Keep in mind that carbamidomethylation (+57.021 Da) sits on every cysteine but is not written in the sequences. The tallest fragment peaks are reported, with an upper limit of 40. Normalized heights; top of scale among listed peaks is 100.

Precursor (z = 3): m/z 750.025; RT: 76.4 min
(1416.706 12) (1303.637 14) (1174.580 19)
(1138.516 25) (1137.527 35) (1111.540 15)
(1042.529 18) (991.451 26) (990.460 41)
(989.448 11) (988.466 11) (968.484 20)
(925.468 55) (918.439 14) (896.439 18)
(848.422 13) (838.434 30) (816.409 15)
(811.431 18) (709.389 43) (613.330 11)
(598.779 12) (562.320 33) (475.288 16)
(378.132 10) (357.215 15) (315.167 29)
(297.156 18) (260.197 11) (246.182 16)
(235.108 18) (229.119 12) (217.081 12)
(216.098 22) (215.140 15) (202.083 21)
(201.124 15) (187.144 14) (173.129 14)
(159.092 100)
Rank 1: KLDGAQFDDFWSEFSTNIK
P(correct): 0.99
Modifications: none
Monoisotopic mass: 2247.0484 Da
Bonds covered: 10 of 18
Observed mass: 2247.053 Da
Order not shown by the fragments: K1-D3, G4-Q6, F7-D9, T16-N17, I18-K19
Annotated peaks: 260.197 y2 +IK | 475.288 y4 +TN | 562.320 y5 +S | 709.389 y6 +F | 838.434 y7 +E | 925.468 y8 +S | 1111.540 y9 +W | 357.215 b3 +KLD | 613.330 b6 +GAQ | 990.460 b9 +FDD | 1137.527 b10 +F | 201.124 LD-CO internal | 216.098 TN internal | 217.081 SE internal | 229.119 LD internal | 235.108 FS internal | 378.132 FDD internal | 159.092 immonium W

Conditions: The peptides come from proteins digested with trypsin. Peptide fragmentation: HCD.